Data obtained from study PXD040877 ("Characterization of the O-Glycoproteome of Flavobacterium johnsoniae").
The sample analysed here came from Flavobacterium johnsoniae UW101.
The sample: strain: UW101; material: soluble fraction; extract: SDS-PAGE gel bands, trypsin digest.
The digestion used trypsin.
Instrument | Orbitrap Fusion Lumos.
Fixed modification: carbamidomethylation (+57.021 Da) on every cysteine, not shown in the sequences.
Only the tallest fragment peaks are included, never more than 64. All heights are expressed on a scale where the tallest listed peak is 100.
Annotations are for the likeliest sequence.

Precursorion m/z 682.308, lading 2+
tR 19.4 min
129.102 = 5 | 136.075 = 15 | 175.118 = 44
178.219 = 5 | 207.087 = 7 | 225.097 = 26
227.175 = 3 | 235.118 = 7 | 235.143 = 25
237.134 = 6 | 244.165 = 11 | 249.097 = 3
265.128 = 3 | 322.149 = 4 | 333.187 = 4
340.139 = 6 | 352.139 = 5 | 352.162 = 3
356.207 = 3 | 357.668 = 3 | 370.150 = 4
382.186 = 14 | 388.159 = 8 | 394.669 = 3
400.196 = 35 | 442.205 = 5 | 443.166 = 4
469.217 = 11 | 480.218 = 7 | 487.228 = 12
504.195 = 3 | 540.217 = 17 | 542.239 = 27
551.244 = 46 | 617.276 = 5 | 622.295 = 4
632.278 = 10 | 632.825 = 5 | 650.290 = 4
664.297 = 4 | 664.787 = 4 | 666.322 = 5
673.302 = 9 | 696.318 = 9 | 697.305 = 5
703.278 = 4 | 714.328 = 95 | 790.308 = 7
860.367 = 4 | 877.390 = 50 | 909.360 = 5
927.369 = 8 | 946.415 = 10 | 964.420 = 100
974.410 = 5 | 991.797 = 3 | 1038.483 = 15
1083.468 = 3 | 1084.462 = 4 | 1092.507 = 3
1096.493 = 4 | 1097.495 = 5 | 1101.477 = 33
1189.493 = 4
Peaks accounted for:
y1	175.118
y3	480.218
y4	617.276
y5	714.328
y5(2+)	357.668
y6	877.390
y7	964.420
y8	1101.477
y8(2+)	551.244
b3	400.196
b4	487.228
b5	650.290
b9	1189.493
y5-H2O	696.318
y5-NH3	697.305
y6-NH3	860.367
y7-H2O	946.415
y8-H2O	1083.468
y8-NH3	1084.462
y8-H2O(2+)	542.239
b3-H2O	382.186
b4-H2O	469.217
b5-H2O	632.278
a2	235.143
a5	622.295
precursor-H2O(2+)	673.302
HS-H2O internal	207.087
HS internal	225.097
PH internal	235.118
VH internal	237.134
PHS internal	322.149
HSY-H2O internal	370.150
HSY internal	388.159
HSW[Dioxidation] internal	443.166
PHSW[Dioxidation] internal	540.217
immonium Y	136.075
Interpretation: YVHSYPHSW[Dioxidation]R (prob. 0.90)
Modifications: dioxidation on W9; Molecular formula: C63H82N18O17; Share of listed intensity explained: 83%; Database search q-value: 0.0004; Protein's organism: Flavobacterium johnsoniae; Precursor neutral mass: 1362.601 Da